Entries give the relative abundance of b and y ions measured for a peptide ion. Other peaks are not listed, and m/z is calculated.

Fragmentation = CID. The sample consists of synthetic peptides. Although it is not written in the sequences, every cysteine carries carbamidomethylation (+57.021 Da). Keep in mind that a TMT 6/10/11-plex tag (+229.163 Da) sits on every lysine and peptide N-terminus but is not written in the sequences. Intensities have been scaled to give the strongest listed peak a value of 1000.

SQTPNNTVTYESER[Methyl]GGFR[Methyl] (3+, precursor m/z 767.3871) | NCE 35
225.627 : 10 y4(2+)
310.685 : 250 y5(2+)
317.202 : 110 b1
375.206 : 10 y6(2+)
393.224 : 60 y3
418.722 : 220 y7(2+)
445.261 : 180 b2
450.246 : 250 y4
483.244 : 30 y8(2+)
546.308 : 520 b3
564.775 : 70 y9(2+)
615.299 : 100 y10(2+)
620.363 : 60 y5
643.361 : 30 b4
664.833 : 70 y11(2+)
715.357 : 110 y12(2+)
749.405 : 470 y6
757.404 : 290 b5
772.379 : 60 y13(2+)
829.400 : 40 y14(2+)
836.437 : 130 y7
871.447 : 180 b6
877.926 : 690 y15(2+)
925.958 : 100 b14(2+)
928.450 : 320 y16(2+)
954.468 : 140 b15(2+)
965.480 : 10 y8
972.495 : 140 b7
982.979 : 80 b16(2+)
992.480 : 220 y17(2+)
1056.513 : 330 b17(2+)
1071.563 : 1000 b8
1128.543 : 20 y9
1172.611 : 50 b9
1229.591 : 60 y10
1328.659 : 10 y11
1464.717 : 60 b11
1680.791 : 50 b13

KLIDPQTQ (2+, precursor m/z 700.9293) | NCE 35
248.124 : 70 y2
464.815 : 1000 b4(2+)
473.235 : 410 y4
513.342 : 30 b5(2+)
577.371 : 290 b6(2+)
587.428 : 80 b1
588.262 : 90 y5
627.895 : 330 b7(2+)
813.596 : 110 b3
814.430 : 60 y7
928.623 : 970 b4
1153.734 : 40 b6
1254.782 : 10 b7

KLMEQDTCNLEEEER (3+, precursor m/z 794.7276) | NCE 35
294.218 : 40 b1(2+)
304.162 : 120 y2
350.760 : 60 b2(2+)
402.690 : 50 y6(2+)
416.280 : 110 b3(2+)
433.204 : 60 y3
480.801 : 180 b4(2+)
544.831 : 170 b5(2+)
562.247 : 130 y4
587.428 : 50 b1
602.344 : 1000 b6(2+)
652.868 : 150 b7(2+)
691.289 : 90 y5
700.512 : 40 b2
711.794 : 10 y11(2+)
732.883 : 90 b8(2+)
776.315 : 70 y12(2+)
804.373 : 60 y6
831.553 : 50 b3
846.447 : 140 b10(2+)
910.968 : 320 b11(2+)
918.416 : 100 y7
960.595 : 70 b4
975.489 : 250 b12(2+)
1040.011 : 330 b13(2+)
1078.447 : 110 y8
1088.654 : 40 b5
1104.532 : 210 b14(2+)
1179.495 : 350 y9
1203.681 : 70 b6
1294.522 : 70 y10
1304.728 : 20 b7
1422.580 : 60 y11
1551.623 : 40 y12
1682.663 : 10 y13

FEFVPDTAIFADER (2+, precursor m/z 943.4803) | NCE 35
304.162 : 260 y2
377.239 : 130 b1
419.188 : 30 y3
461.735 : 10 y8(2+)
490.226 : 10 y4
506.281 : 500 b2
617.309 : 20 y11(2+)
637.294 : 80 y5
653.350 : 760 b3
690.843 : 30 y12(2+)
750.378 : 50 y6
752.418 : 1000 b4
755.365 : 60 y13(2+)
821.415 : 50 y7
849.471 : 50 b5
922.463 : 740 y8
964.498 : 400 b6
1037.490 : 40 y9
1065.545 : 40 b7
1134.543 : 1000 y10
1136.583 : 290 b8
1233.611 : 170 y11
1249.667 : 110 b9
1380.679 : 190 y12
1396.735 : 50 b10
1467.772 : 30 b11
1509.722 : 110 y13
1582.799 : 320 b12
1711.842 : 70 b13

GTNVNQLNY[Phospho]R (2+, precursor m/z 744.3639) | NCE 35
287.192 : 190 b1
387.171 : 50 y5(2+)
388.239 : 210 b2
418.149 : 160 y2
444.192 : 30 y6(2+)
502.282 : 980 b3
532.192 : 290 y3
550.748 : 40 y8(2+)
601.351 : 750 b4
645.276 : 460 y4
715.394 : 1000 b5
773.334 : 20 y5
843.452 : 1000 b6
887.377 : 710 y6
956.536 : 710 b7
986.445 : 670 y7
1070.579 : 540 b8
1100.488 : 340 y8
1201.536 : 230 y9
1313.609 : 550 b9

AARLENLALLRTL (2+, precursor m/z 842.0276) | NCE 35
301.207 : 324 b1
343.732 : 54 y6(2+)
372.244 : 703 b2
389.251 : 68 y3
400.274 : 14 y7(2+)
457.295 : 189 y8(2+)
499.303 : 122 b7(2+)
502.335 : 68 y4
521.816 : 27 y9(2+)
528.346 : 122 b3
534.822 : 176 b8(2+)
578.358 : 27 y10(2+)
591.364 : 419 b9(2+)
615.419 : 68 y5
641.430 : 54 b4
647.906 : 243 b10(2+)
656.409 : 608 y11(2+)
686.456 : 81 y6
691.928 : 54 y12(2+)
725.956 : 743 b11(2+)
770.472 : 284 b5
776.480 : 1000 b12(2+)
799.540 : 108 y7
884.515 : 54 b6
913.583 : 351 y8
997.599 : 27 b7
1042.625 : 68 y9
1068.636 : 135 b8
1155.710 : 189 y10
1181.720 : 162 b9
1294.804 : 122 b10
1311.811 : 54 y11
1382.848 : 14 y12

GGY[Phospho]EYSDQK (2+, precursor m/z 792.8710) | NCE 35
287.192 : 20 b1
344.213 : 20 b2
376.276 : 110 y1
504.334 : 830 y2
587.243 : 40 b3
619.361 : 140 y3
706.393 : 80 y4
716.285 : 130 b4
869.457 : 110 y5
879.349 : 80 b5
966.381 : 20 b6
998.499 : 40 y6
1081.408 : 1000 b7
1209.466 : 80 b8
1241.529 : 10 y7
1298.550 : 30 y8

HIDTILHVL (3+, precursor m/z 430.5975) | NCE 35
132.102 : 14 y1
184.118 : 14 b1(2+)
231.170 : 153 y2
240.660 : 42 b2(2+)
298.174 : 722 b3(2+)
348.698 : 250 b4(2+)
367.229 : 458 b1
368.229 : 153 y3
405.240 : 167 b5(2+)
461.782 : 222 b6(2+)
480.313 : 56 b2
481.313 : 264 y4
530.311 : 1000 b7(2+)
579.845 : 139 b8(2+)
594.397 : 97 y5
595.340 : 97 b3
695.445 : 264 y6
696.388 : 153 b4
809.472 : 56 b5
810.472 : 125 y7
922.556 : 194 b6
923.556 : 69 y8

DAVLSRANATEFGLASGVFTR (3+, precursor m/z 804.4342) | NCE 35
276.167 : 10 y2
345.197 : 210 b1
416.234 : 140 b2
423.235 : 40 y3
436.264 : 80 b6(2+)
454.253 : 20 y9(2+)
471.782 : 20 b7(2+)
515.303 : 240 b3
522.303 : 30 y4
527.788 : 10 y10(2+)
528.804 : 110 b8(2+)
564.322 : 80 b9(2+)
579.325 : 130 y5
592.309 : 80 y11(2+)
614.846 : 80 b10(2+)
628.387 : 250 b4
642.833 : 10 y12(2+)
666.357 : 250 y6
679.367 : 440 b11(2+)
715.419 : 100 b5
735.373 : 20 y14(2+)
737.394 : 380 y7
752.901 : 270 b12(2+)
781.412 : 660 b13(2+)
837.954 : 490 b14(2+)
848.942 : 40 y16(2+)
850.478 : 140 y8
871.520 : 20 b6
873.473 : 410 b15(2+)
892.458 : 120 y17(2+)
907.500 : 480 y9
916.989 : 210 b16(2+)
942.557 : 20 b7
945.500 : 470 b17(2+)
949.000 : 200 y18(2+)
995.034 : 360 b18(2+)
998.534 : 190 y19(2+)
1034.053 : 1000 y20(2+)
1054.568 : 600 y10
1056.600 : 80 b8
1068.568 : 130 b19(2+)
1119.092 : 190 b20(2+)
1127.637 : 560 b9
1183.611 : 140 y11
1228.685 : 20 b10
1284.658 : 110 y12
1355.695 : 50 y13
1357.727 : 40 b11
1469.738 : 30 y14
1504.796 : 20 b12
1540.775 : 60 y15
1561.817 : 10 b13

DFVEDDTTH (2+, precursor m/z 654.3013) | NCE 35
257.124 : 90 y2
345.197 : 130 b1
358.172 : 170 y3
359.138 : 50 y6(2+)
408.672 : 20 y7(2+)
473.199 : 290 y4
482.206 : 20 y8(2+)
492.266 : 70 b2
588.226 : 300 y5
591.334 : 220 b3
717.269 : 60 y6
720.377 : 310 b4
816.337 : 60 y7
835.404 : 620 b5
950.430 : 680 b6
963.405 : 110 y8
1051.478 : 430 b7
1152.526 : 1000 b8

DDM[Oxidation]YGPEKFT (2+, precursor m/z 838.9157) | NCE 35
345.197 : 280 b1
460.224 : 640 b2
607.260 : 90 b3
609.307 : 20 y8(2+)
624.392 : 230 y3
666.821 : 40 y9(2+)
705.852 : 420 b8(2+)
753.434 : 40 y4
770.323 : 200 b4
779.387 : 1000 b9(2+)
827.344 : 50 b5
850.487 : 140 y5
907.509 : 330 y6
924.397 : 30 b6
1053.440 : 130 b7
1070.572 : 140 y7
1217.607 : 220 y8
1332.634 : 110 y9

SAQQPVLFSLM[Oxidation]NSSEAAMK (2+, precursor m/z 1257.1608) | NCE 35
376.276 : 91 y1
507.316 : 91 y2
516.298 : 364 b3
644.357 : 1000 b4
649.390 : 91 y4
741.409 : 91 b5
840.478 : 545 b6
952.497 : 91 y7
953.562 : 727 b7
1066.540 : 182 y8
1100.630 : 636 b8
1187.662 : 273 b9
1213.575 : 182 y9
1300.746 : 182 b10
1326.660 : 91 y10
1413.692 : 455 y11
1560.760 : 273 y12
1561.825 : 273 b12
1673.844 : 182 y13
1869.965 : 364 y15